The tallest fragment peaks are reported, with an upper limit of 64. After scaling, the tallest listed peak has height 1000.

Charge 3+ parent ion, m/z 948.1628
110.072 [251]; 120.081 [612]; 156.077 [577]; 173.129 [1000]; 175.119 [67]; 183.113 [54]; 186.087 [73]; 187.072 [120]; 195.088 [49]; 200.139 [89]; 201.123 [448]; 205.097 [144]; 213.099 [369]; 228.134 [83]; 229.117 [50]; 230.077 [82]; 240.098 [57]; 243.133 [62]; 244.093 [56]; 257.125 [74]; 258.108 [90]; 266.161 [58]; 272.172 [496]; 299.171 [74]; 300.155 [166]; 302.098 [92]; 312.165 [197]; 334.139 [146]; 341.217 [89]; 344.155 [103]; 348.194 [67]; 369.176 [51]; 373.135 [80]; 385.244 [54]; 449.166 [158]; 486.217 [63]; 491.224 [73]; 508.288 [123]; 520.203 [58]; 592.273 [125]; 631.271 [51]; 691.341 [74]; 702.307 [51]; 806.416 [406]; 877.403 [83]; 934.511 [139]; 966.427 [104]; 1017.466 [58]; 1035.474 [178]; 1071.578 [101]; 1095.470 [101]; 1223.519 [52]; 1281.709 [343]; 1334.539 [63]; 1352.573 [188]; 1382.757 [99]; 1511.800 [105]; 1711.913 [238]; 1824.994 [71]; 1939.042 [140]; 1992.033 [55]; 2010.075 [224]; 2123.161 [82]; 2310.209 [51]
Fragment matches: 156.077 (y(1)+ +H); 213.099 (y(2)+ +G); 312.165 (y(3)+ +V); 508.288 (y(5)+ +PV); 806.416 (y(8)+ +PNS); 934.511 (y(9)+ +K); 1071.578 (y(10)+ +H); 1281.709 (y(12)+ +PL); 1382.757 (y(13)+ +T); 1511.800 (y(14)+ +E); 1711.913 (y(16)+ +SI); 1824.994 (y(17)+ +L); 1939.042 (y(18)+ +N); 2010.075 (y(19)+ +A); 2123.161 (y(20)+ +L); 201.123 (b(2)+ +SI); 348.194 (b(3)+ +F); 195.088 (y(2)-H2O+); 183.113 (b(2)-H2O+); 631.271 (b(6)-H2O+); 702.307 (b(7)-H2O+); 173.129 (a(2)+); 186.087 (int. AN); 187.072 (int. GE); 200.139 (int. NL-CO); 205.097 (int. FG); 228.134 (int. NL); 243.133 (int. IE); 266.161 (int. HK); 299.171 (int. LAN); 300.155 (int. DAL); 302.098 (int. GED); 334.139 (int. FGE); 373.135 (int. GEDA); 449.166 (int. FGED); 110.072 (imm. H); 120.081 (imm. F)
Putative IDs:
  SIFGEDALANLSIETPLHKPNSPVVGH [99%]
Modified residues: none; Formula: C127H200N34O40; Theoretical neutral mass: 2841.4661 Da; Precursor mass error: +0.2 ppm; Share of listed intensity explained: 73%; Peptide ends: one end was not made by the enzyme; Order taken from the database: S1-I2, G4-A7, S12-I13, P16-L17, P20-S22, P23-V24

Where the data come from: The study's record names Spodoptera frugiperda and Trichoplusia ni. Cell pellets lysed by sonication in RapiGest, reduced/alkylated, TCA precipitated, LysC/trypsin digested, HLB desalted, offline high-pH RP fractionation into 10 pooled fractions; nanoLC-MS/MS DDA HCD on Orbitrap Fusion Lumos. Digestion of the proteins employed trypsin. Fragment m/z values are singly charged equivalents where a charge could be assigned, and as recorded otherwise.